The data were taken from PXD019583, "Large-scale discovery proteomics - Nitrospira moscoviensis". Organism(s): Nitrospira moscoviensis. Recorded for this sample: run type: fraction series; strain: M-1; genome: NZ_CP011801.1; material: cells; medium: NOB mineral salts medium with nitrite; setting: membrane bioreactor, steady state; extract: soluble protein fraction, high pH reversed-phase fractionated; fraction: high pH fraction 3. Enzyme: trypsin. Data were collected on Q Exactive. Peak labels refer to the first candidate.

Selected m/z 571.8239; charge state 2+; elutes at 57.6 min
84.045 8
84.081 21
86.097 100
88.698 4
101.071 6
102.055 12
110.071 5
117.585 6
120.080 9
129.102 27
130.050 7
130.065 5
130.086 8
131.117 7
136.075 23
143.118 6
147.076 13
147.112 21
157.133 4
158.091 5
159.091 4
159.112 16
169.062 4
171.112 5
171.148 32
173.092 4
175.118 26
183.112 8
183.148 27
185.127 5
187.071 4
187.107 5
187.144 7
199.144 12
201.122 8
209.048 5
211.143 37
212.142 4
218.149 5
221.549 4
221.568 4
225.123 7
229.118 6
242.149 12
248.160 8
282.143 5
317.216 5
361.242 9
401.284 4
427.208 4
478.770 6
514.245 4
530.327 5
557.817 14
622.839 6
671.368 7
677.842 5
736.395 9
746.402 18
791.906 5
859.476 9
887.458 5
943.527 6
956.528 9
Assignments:
175.118  y1 +R
401.284  y3 +IL
530.327  y4 +E
746.402  y6 +TD
859.476  y7 +L
956.528  y8 +P
478.770  y8^2
187.107  b2 +SV
158.091  y1-NH3
159.112  a2
84.045  immonium E-H2O
86.097  immonium L/I
102.055  immonium E
ID: SVPLTDEILR 99%
Formula: C50H87N13O17; Calculated mass: 1141.6343 Da; Precursor mass error: -0.9 ppm; Matched intensity: 32%; Bonds covered: 6 of 9; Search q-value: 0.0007; Source protein: Sulfite oxidase (NITMOv2_1998, A0A0K2GBU6); Protein's organism: Nitrospira moscoviensis; Observed mass: 1141.633 Da; Order not fixed by the main ion series: S1-V2, T5-D6